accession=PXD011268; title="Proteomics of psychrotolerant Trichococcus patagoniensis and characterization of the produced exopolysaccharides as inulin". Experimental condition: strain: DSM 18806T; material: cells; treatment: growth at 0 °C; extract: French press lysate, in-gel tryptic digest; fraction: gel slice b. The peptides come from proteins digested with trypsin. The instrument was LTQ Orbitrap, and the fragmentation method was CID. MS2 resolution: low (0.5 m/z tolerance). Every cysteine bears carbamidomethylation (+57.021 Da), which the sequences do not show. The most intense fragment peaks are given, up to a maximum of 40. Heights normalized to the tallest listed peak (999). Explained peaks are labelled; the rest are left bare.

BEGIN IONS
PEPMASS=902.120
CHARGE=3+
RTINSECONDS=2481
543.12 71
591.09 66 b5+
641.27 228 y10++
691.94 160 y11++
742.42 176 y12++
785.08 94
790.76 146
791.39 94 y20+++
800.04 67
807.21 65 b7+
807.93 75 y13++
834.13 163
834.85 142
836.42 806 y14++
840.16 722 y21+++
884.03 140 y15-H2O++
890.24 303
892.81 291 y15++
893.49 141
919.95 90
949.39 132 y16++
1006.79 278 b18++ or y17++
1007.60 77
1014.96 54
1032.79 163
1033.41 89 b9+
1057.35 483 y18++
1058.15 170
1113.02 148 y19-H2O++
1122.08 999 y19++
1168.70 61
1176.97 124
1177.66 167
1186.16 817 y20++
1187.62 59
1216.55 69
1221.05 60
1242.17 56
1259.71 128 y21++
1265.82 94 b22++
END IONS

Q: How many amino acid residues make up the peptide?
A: 23 amino acid residues.

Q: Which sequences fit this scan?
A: DAFQETDIIGMTTPVTKYNYQIR (very strong, 99%)

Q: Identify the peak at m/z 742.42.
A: Peak m/z 742.42 -> y12++: the last 12 residues (TTPVTKYNYQIR), charge 2+.